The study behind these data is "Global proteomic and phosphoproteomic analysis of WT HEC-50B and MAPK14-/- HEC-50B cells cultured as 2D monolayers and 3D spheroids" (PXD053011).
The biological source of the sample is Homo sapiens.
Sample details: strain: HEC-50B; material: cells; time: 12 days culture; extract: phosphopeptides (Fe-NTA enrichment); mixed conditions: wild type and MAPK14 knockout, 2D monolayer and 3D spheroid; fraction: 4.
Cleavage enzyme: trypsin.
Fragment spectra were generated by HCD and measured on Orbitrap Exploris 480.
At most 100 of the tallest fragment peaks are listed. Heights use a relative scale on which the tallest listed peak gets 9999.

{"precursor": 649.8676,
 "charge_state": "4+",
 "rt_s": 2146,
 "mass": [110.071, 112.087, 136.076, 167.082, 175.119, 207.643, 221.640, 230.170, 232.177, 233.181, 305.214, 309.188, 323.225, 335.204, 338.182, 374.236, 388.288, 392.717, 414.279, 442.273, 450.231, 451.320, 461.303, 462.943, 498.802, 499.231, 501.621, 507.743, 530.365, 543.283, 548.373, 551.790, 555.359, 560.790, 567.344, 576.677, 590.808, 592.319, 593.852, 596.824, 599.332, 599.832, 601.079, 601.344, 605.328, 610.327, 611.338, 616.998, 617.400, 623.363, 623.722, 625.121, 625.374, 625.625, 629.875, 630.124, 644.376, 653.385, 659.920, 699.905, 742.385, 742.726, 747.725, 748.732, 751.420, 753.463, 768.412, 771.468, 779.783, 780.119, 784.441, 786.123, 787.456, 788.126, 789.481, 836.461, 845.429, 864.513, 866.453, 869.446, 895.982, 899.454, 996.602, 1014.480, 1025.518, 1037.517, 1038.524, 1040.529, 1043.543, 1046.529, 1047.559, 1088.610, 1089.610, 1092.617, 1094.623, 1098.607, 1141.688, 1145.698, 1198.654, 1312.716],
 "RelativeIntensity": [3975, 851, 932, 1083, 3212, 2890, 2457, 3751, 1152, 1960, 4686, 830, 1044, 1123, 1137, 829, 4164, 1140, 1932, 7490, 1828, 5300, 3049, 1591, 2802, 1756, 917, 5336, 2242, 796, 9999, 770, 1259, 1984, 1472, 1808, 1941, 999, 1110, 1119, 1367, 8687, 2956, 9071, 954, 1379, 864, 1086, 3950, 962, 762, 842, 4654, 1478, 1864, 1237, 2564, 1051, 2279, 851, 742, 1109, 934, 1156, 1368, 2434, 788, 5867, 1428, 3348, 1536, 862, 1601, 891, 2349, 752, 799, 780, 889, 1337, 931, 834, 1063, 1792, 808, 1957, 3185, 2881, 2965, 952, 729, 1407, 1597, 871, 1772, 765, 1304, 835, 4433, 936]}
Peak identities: 451.32: y_1 +K[TMTpro] | 548.37: y_2 +P | 869.45: y_5 +PGS[Phospho] | 699.91: y_7++ +PK[TMTpro] | 996.60: b_4 | 498.80: b_4++ | 1198.65: b_6 +SD | 599.83: b_6++ | 864.51: b_8++ +PK[TMTpro] | 576.68: b_8+++ | 530.37: y_2-H2O | 617.40: y_3-H3PO4 | 771.47: y_5-H3PO4 | 625.37: precursor-H3PO4++++ | 305.21: intact tag | 625.63: precursor-H3PO4++++ iso1
Proposed sequence: [TMTpro]-SK[TMTpro]GDSDPK[TMTpro]PGS[Phospho]PK[TMTpro], firm
Formula: C86[13C]28H191N20[15N]8O36P
Precursor error: -0.1 ppm
Bond coverage: 5 of 12
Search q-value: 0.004
Protein's organism: Homo sapiens
Measured neutral mass: 2595.441 Da
Residues whose order the peaks leave open: S1-D4, S5-D6, P7-K8, P9-S11